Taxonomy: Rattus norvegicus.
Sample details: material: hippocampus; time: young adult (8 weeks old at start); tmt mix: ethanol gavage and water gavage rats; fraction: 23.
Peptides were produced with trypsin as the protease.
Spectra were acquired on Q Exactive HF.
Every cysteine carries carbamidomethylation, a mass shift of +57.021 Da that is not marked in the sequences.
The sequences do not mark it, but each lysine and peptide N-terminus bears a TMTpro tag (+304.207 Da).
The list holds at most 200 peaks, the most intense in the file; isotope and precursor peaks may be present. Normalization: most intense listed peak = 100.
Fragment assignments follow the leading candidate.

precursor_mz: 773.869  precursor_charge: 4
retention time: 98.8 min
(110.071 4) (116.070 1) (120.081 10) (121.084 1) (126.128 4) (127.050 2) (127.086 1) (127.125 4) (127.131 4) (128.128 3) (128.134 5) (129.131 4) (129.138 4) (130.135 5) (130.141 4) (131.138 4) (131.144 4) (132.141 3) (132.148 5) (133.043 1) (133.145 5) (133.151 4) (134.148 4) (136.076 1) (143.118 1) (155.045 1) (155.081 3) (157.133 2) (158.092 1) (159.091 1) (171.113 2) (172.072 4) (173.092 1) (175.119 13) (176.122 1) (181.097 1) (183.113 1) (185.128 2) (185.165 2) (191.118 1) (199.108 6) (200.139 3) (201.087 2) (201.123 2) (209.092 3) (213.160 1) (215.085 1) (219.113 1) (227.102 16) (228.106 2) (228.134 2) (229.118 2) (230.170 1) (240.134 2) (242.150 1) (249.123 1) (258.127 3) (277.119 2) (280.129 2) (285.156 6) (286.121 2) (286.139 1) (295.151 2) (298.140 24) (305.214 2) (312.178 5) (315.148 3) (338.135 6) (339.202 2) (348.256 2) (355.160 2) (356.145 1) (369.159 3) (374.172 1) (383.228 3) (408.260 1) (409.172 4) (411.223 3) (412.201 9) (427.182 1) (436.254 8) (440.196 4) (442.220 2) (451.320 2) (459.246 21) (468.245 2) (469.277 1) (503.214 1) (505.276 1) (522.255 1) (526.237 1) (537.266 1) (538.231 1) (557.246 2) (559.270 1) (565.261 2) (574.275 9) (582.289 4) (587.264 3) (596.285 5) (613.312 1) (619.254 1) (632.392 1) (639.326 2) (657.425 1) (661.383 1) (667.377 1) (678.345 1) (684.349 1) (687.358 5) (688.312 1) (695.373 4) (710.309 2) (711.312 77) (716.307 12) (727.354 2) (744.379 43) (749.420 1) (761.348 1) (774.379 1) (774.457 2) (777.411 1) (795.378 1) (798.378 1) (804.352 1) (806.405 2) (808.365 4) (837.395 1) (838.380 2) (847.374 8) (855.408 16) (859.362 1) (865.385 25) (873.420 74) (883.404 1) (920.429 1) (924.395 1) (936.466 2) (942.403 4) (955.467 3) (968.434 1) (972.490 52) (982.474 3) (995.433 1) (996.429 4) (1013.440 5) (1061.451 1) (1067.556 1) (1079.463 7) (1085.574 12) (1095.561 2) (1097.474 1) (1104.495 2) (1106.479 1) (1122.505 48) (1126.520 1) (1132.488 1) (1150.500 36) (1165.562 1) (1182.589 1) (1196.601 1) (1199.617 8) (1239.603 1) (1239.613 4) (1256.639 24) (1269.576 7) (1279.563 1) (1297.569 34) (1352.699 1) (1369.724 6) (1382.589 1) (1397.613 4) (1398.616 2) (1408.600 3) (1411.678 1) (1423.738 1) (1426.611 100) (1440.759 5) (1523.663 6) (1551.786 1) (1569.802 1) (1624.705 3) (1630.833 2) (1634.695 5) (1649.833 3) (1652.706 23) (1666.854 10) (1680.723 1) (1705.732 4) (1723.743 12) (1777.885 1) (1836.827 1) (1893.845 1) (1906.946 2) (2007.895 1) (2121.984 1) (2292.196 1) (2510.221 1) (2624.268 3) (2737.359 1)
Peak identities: 175.119 -> y1 +R | 312.178 -> y2 +H | 459.246 -> y3 +F | 574.275 -> y4 +D | 687.358 -> y5 +L | 744.379 -> y6 +G | 873.420 -> y7 +E | 972.490 -> y8 +V | 1085.574 -> y9 +L | 1199.617 -> y10 +N | 1256.639 -> y11 +G | 1369.724 -> y12 +L | 1440.759 -> y13 +A | 1569.802 -> y14 +E | 1666.854 -> y15 +P | 436.254 -> b1 +M | 596.285 -> b2 +C | 711.312 -> b3 +D | 808.365 -> b4 +P | 865.385 -> b5 +G | 996.429 -> b6 +M | 1079.463 -> b7 +T(-18.01) | 1150.500 -> b8 +A | 1297.569 -> b9 +F | 1426.611 -> b10 +E | 1523.663 -> b11 +P | 1652.706 -> b12 +E | 1723.743 -> b13 +A | 1836.827 -> b14 +L | 1893.845 -> b15 +G | 2007.895 -> b16 +N | 158.092 -> y1-NH3 | 295.151 -> y2-NH3 | 442.220 -> y3-NH3 | 557.246 -> y4-NH3 | 727.354 -> y6-NH3 | 855.408 -> y7-H2O | 955.467 -> y8-NH3 | 1067.556 -> y9-H2O | 1182.589 -> y10-NH3 | 1239.613 -> y11-NH3 | 1352.699 -> y12-NH3 | 1423.738 -> y13-NH3 | 1551.786 -> y14-H2O | 1649.833 -> y15-NH3 | 1777.885 -> y16-H2O | 847.374 -> b5-H2O | 1061.451 -> b7-H2O | 1132.488 -> b8-H2O | 1279.563 -> b9-H2O | 1408.600 -> b10-H2O | 1634.695 -> b12-H2O | 1705.732 -> b13-H2O | 408.260 -> a1 | 837.395 -> a5 | 968.434 -> a6 | 1122.505 -> a8 | 1269.576 -> a9 | 1398.616 -> a10 | 1624.705 -> a12 | 127.086 -> int PG-CO | 143.118 -> int LG-CO | 155.081 -> int PG | 157.133 -> int AL-CO | 171.113 -> int LG | 172.072 -> int GN | 173.092 -> int EA-CO | 185.128 -> int AL | 185.165 -> int LV-CO | 191.118 -> int AF-CO | 199.108 -> int EP-CO | 200.139 -> int NL-CO | 201.087 -> int EA | 201.123 -> int VE-CO | 209.092 -> int EP-H2O | 213.160 -> int LV | 215.085 -> int MT(-18.01) | 219.113 -> int AF | 227.102 -> int EP | 228.134 -> int NL | 229.118 -> int VE | 242.150 -> int ALG | 249.123 -> int FE-CO | 277.119 -> int FE | 280.129 -> int PEA-H2O | 285.156 -> int LGN | 286.121 -> int PGM | 286.139 -> int VEG | 298.140 -> int PEA | 338.135 -> int EPE-H2O | 356.145 -> int EPE | 369.159 -> int PGMT(-18.01) | 374.172 -> int FEP | 411.223 -> int PEAL | 427.182 -> int EPEA | 440.196 -> int PGMT(-18.01)A | 468.245 -> int PEALG | 503.214 -> int FEPE | 582.289 -> int PEALGN | 587.264 -> int PGMT(-18.01)AF | 110.071 -> imm(H) | 120.081 -> imm(F) | 133.043 -> imm(C(cam)) | 305.214 -> tag ion | 126.128 -> reporter ion | 127.125 -> reporter ion | 127.131 -> reporter ion | 128.128 -> reporter ion | 128.134 -> reporter ion | 129.131 -> reporter ion | 129.138 -> reporter ion | 130.135 -> reporter ion | 130.141 -> reporter ion | 131.138 -> reporter ion | 131.144 -> reporter ion | 132.141 -> reporter ion | 132.148 -> reporter ion | 133.145 -> reporter ion | 133.151 -> reporter ion | 134.148 -> reporter ion | 121.084 -> imm(F) M+1 | 176.122 -> y1 M+1 | 228.106 -> int EP M+1
Plausible peptides:
1) MCDPGMT(-18.01)AFEPEALGNLVEGLDFHR: 0.85
Monoisotopic mass: 3091.4526 Da
Observed mass: 3091.447 Da